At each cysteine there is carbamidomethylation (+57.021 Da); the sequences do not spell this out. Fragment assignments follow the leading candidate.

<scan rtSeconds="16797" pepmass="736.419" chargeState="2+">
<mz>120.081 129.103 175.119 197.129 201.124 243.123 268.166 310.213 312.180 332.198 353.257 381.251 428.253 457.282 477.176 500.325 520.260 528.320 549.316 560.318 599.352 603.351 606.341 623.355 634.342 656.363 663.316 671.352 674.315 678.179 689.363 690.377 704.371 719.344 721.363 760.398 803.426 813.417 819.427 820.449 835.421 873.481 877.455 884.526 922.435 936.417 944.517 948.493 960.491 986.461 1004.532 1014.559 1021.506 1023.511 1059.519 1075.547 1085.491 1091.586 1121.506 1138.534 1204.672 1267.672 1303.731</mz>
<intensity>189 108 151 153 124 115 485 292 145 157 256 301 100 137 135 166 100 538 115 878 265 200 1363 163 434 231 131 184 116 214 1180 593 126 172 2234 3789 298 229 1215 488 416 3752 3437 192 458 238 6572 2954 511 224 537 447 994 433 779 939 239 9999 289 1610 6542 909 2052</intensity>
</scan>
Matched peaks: [(175.119, "y1 +R"), (560.318, "y5"), (689.363, "y6 +E"), (760.398, "y7 +A"), (873.481, "y8 +L"), (944.517, "y9 +A"), (1091.586, "y10 +F"), (1204.672, "y11 +L"), (1303.731, "y12 +V"), (268.166, "b3 +APV"), (381.251, "b4 +L"), (528.320, "b5 +F"), (599.352, "b6 +A"), (671.352, "y6-H2O"), (353.257, "a4"), (500.325, "a5"), (197.129, "internal PV"), (310.213, "internal PVL"), (332.198, "internal LFA"), (457.282, "internal PVLF"), (120.081, "imm(F)")]
What it could be:
#1 APVLFALAEGLTNR [secure, 99%]
Modified residues: none | Molecular formula: C67H110N18O19 | Monoisotopic mass: 1470.8195 Da | Share of listed intensity explained: 61% | Bonds covered: 9 of 13 | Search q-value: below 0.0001 | Neutral mass: 1470.823 Da

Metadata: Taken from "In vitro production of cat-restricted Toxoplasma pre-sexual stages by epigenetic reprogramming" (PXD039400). Organisms in this study: Homo sapiens and Toxoplasma gondii RH. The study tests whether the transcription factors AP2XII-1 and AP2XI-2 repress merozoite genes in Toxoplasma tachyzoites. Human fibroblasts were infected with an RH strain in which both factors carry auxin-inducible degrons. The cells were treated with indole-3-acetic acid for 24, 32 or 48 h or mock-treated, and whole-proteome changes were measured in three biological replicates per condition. Recorded for this sample: strain: RH AP2XII-1 mAID / AP2XI-2 mAID; material: infected human foreskin fibroblast cells; genotype: AP2XII-1 and AP2XI-2 conditional double knockdown (auxin-inducible degron); treatment: indole-3-acetic acid (AP2 depletion); time: 48 h; medium: DMEM with 10% fetal bovine serum. Cleavage enzyme: trypsin. Measurements were performed with Q Exactive HF as the instrument.